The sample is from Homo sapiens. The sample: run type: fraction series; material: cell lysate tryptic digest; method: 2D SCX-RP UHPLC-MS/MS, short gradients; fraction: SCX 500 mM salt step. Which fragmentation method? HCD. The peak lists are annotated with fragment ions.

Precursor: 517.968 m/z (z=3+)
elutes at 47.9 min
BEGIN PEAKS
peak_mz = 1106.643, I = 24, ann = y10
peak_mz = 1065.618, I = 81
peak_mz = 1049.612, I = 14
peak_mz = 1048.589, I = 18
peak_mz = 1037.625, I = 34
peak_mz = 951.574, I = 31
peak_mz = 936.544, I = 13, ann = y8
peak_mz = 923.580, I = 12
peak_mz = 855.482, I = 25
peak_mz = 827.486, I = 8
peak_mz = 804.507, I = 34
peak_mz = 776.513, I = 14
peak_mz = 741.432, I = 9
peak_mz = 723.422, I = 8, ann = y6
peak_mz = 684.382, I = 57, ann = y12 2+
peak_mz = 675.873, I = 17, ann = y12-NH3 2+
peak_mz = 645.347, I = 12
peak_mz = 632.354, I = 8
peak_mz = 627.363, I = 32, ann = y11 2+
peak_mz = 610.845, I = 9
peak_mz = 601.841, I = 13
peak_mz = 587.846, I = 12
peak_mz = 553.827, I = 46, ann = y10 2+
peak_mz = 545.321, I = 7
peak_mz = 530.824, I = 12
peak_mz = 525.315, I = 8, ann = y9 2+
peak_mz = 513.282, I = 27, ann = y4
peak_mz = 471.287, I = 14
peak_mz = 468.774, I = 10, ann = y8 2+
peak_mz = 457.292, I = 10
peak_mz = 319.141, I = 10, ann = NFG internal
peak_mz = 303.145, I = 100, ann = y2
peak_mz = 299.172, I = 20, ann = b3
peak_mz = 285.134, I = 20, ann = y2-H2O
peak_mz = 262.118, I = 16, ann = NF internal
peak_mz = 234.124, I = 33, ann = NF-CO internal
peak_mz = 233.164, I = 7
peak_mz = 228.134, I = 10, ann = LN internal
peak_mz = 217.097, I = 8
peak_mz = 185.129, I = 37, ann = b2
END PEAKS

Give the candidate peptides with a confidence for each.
{"ALNFGLGRPLPLHF": "secure"}